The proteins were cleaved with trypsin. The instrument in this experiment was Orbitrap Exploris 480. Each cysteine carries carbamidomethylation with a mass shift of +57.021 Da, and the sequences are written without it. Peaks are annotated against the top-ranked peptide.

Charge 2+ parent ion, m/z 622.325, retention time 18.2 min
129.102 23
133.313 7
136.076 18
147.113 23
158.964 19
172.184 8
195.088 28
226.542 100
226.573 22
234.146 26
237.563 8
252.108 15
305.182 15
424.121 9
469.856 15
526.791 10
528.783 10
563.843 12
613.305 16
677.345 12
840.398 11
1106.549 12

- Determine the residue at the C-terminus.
  K = lysine.

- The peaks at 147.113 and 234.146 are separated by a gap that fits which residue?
  The residue mass of serine (S) is 87.032, which matches the gap of 87.033.

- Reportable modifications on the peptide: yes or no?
  No, there is none to report.

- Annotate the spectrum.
  129.10: y(1)-18, 136.08: Y immonium, 147.11: y(1), 195.09: b(2), 234.15: y(2), 252.11: b(3), 305.18: y(3), 677.35: b(8), 840.40: b(9)

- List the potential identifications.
  HGGPVAASYVASK, probability 99%